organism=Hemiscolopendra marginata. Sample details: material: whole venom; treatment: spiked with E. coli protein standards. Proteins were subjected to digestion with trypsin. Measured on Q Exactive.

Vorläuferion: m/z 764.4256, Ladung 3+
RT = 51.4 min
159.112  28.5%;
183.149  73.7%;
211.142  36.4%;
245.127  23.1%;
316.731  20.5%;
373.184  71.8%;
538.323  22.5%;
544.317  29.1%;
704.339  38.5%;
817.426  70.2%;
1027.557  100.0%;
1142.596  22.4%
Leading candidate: SVPFQPAPLLVDPLLC[Carbamidomethyl]QQLR
Probability: 90%
Modifications: carbamidomethylation on C16; Elemental formula: C105H171N27O28S; Cleavages seen: 5 of 19; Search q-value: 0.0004; Measured neutral mass: 2290.255 Da
Marked peaks:
y4: 544.32
y5: 704.34
y6: 817.43
y8: 1027.56
y9: 1142.60
a2: 159.11
int. PL-28: 183.15
int. PL: 211.14
int. PF: 245.13
int. PFQ: 373.18